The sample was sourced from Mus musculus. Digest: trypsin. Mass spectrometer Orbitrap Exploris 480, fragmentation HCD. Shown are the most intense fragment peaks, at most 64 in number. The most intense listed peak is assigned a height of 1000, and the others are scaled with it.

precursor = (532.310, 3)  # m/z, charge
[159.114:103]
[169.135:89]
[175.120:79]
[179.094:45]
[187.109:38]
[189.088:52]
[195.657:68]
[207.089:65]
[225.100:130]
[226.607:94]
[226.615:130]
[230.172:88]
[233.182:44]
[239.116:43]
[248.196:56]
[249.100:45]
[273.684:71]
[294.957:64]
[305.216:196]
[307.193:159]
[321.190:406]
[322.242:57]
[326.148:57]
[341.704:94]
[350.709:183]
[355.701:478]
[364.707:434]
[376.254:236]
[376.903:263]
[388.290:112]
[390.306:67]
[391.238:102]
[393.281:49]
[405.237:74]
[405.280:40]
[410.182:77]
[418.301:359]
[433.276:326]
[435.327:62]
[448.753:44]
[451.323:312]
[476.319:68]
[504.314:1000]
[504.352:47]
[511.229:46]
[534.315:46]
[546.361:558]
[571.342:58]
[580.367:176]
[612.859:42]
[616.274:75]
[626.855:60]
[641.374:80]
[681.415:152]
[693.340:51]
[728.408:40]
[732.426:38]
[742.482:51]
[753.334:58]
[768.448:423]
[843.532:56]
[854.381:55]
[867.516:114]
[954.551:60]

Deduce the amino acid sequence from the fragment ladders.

Precursor at m/z 532.310 and 3+, hence neutral mass 1593.908 Da.

y ions read from the C-terminal end; the starting point is water plus a proton (19.018):
y1 451.323: +432.305 = K(+304.21)
y2 580.367: +129.044 = E
y3 681.415: +101.048 = T
y4 768.448: +87.033 = S
y5 867.516: +99.068 = V
y6 954.551: +87.035 = S
MH+ - last y ion: 640.36 = a gap, left open

b series, N-terminal end first, starting from the mass of a proton (1.007):
b1 376.254: +375.247 = A with the terminal +304.21
b2 504.314: +128.060 = Q
b3 641.374: +137.060 = H
b4 728.408: +87.034 = S

The matching sequence is (+304.21)-AQHSVSTEK(+304.21), which has a calculated mass of 1593.897 Da.

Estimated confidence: 99%
Matched peaks: 504.314 b2 | 355.701 b4-H2O²⁺ | 364.707 b4²⁺ | 768.448 y4 | 321.190 b3²⁺ | 451.323 y1 | 376.254 b1 | 305.216 tag ion | 580.367 y2 | 681.415 y3 | 225.100 internal HS | 867.516 y5 | 159.114 internal SV-CO | 641.374 b3 | 405.237 b5-H2O²⁺ | 476.319 a2 | 207.089 internal HS-H2O | 954.551 y6 | 189.088 internal ST | 448.753 b6-H2O²⁺ | 728.408 b4 | 187.109 internal SV
Probable second peptide in the scan: (+304.21)-IQPVTHSGQHST, 3+, precursor 532.62. Ions: 546.361 b2 | 616.274 y6 | 742.482 b4 | 753.334 y7 | 843.532 b5 | 854.381 y8